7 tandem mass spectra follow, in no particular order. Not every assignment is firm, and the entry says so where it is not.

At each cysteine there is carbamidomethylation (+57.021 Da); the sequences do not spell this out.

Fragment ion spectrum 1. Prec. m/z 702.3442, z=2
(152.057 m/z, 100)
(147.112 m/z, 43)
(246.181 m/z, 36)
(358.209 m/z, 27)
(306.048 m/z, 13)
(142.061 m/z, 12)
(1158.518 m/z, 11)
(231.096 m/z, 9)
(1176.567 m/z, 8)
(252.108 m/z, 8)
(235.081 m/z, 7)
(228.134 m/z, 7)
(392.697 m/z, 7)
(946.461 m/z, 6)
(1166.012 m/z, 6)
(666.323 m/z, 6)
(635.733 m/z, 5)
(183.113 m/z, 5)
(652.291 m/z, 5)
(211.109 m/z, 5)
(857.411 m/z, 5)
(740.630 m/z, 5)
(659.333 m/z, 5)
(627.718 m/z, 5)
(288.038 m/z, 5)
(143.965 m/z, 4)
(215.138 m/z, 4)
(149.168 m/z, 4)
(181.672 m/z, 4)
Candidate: LNTEAHYVDDVK
How sure: fairly confident, 90%
PTMs: none
Formula: C61H94N16O22
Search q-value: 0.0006
Neutral mass: 1402.674 Da
What each peak is: y1 147.112 | y2 246.181 | y8 946.461 | y10 1176.567 | b2 228.134 | b6 666.323 | b10 1158.518 | y7-H2O 857.411 | b2-NH3 211.109

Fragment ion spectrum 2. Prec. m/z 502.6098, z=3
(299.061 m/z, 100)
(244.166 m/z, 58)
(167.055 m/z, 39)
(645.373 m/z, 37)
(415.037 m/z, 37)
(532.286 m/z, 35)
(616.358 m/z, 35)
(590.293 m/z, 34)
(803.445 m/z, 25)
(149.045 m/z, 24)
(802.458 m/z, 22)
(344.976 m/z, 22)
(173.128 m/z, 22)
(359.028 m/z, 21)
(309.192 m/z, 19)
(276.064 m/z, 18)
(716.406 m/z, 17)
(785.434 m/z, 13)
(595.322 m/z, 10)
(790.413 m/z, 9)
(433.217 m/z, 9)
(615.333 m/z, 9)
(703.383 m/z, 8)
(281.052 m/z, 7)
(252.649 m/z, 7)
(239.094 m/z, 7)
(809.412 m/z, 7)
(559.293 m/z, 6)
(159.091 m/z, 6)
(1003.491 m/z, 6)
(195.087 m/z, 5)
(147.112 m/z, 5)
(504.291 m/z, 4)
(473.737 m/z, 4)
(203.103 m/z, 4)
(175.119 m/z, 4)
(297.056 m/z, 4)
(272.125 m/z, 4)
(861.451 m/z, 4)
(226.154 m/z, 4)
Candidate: FREVLASINTMPK
How sure: confident, 99%
PTMs: none
Formula: C67H112N18O19S
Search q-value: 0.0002
Neutral mass: 1504.808 Da
What each peak is: y1 147.112 | y2 244.166 | y5 590.293 | y6 703.383 | y7 790.413 | y8 861.451 | b3 433.217 | b4 532.286 | b5 645.373 | b6 716.406 | b7 803.445 | y2-H2O 226.154 | b7-H2O 785.434 | a4 504.291

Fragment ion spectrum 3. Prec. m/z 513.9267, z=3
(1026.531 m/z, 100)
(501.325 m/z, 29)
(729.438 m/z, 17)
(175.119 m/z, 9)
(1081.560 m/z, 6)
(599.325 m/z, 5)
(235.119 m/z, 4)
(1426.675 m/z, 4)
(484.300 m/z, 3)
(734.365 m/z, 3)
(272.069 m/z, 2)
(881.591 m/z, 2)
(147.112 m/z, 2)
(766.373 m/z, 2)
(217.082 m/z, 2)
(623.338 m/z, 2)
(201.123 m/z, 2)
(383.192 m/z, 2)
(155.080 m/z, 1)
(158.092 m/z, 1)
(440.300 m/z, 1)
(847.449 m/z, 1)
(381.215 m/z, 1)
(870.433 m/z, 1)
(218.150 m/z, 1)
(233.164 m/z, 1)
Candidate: ISEEPHLSLTEER
How sure: fairly confident, 90%
PTMs: none
Formula: C65H106N18O25
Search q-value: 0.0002
Neutral mass: 1538.758 Da
What each peak is: y1 175.119 | y6 734.365 | y7 847.449 | y9 1081.560 | y12 1426.675 | b2 201.123 | y1-NH3 158.092

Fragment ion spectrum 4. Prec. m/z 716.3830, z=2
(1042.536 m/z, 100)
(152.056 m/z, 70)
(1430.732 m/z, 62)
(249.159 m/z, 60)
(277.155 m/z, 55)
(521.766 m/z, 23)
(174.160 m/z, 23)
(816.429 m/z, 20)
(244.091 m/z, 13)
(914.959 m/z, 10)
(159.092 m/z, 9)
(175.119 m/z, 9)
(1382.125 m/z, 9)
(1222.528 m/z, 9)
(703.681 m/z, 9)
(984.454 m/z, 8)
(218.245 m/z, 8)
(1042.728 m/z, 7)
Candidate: YLLPEQLNNTAR
How sure: fairly confident, 90%
PTMs: none
Formula: C63H102N18O20
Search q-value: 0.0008
Neutral mass: 1430.751 Da
What each peak is: y1 175.119 | y7 816.429 | y9 1042.536 | y9^2+ 521.766 | b2 277.155 | a2 249.159

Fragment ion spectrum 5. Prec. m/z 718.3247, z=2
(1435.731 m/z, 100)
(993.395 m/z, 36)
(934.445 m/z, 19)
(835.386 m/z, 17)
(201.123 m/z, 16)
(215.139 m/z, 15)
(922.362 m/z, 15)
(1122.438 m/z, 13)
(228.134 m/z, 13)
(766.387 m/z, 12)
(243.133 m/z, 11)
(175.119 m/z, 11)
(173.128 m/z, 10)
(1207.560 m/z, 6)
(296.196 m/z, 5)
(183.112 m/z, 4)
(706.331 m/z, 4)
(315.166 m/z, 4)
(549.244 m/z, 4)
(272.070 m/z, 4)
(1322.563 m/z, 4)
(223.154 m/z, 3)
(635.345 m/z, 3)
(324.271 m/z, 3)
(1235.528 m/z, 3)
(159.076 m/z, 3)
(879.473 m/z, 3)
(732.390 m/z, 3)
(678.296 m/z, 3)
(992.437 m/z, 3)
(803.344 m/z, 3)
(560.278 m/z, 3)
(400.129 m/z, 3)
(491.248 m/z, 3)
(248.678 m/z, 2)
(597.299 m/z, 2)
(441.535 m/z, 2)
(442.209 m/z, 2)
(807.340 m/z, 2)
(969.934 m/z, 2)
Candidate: LSLEADEESGEEK
How sure: confident, 99%
PTMs: none
Formula: C58H94N14O28
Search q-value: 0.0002
Neutral mass: 1434.635 Da
What each peak is: y5 549.244 | y6 678.296 | y7 807.340 | y8 922.362 | y9 993.395 | y10 1122.438 | y11 1235.528 | y12 1322.563 | b2 201.123 | b2-H2O 183.112 | b3-H2O 296.196 | a2 173.128

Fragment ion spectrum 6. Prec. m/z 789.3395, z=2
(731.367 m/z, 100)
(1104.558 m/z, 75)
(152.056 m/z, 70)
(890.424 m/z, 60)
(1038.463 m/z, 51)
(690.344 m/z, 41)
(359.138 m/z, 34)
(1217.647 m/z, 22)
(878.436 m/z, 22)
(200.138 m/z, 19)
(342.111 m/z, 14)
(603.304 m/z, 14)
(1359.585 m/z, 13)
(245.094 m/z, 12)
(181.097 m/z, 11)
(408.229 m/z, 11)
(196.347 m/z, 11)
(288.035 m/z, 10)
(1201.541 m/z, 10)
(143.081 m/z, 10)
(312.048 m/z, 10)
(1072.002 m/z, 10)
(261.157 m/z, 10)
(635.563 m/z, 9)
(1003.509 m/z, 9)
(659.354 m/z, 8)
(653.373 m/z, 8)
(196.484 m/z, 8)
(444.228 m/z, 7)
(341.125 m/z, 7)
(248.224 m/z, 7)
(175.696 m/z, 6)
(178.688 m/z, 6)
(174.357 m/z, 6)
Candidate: SMSAYCFPASGGSGAK
How sure: fairly confident, 90%
PTMs: only the fixed ones
Formula: C66H100N18O23S2
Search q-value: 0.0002
Neutral mass: 1576.664 Da
What each peak is: y9 731.367 | y10 878.436 | y11 1038.463 | y12 1201.541 | y14 1359.585 | y2-H2O 200.138 | b4-H2O 359.138

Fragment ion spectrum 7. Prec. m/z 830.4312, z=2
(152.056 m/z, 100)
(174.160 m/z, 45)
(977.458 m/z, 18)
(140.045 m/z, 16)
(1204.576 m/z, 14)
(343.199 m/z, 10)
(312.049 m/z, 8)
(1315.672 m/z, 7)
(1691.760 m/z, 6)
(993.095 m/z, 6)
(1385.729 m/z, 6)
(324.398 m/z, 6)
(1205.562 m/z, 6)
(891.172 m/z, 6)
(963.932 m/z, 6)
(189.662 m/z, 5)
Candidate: LQTLNLTDSELEQR
How sure: tentative, 60%
Neutral mass: 1658.848 Da
What each peak is: y8 977.458 | y10 1204.576 | b3 343.199

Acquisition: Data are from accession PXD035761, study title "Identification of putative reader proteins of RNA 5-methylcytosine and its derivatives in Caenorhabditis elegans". Sample origin: Caenorhabditis elegans. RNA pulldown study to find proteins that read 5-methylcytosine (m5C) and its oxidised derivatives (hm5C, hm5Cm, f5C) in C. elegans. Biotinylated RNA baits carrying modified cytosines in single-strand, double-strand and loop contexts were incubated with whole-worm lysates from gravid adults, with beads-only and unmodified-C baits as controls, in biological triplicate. The enzyme used for digestion was trypsin. The measurements were made on Q Exactive. Note that fragments of known charge are reported as if singly charged.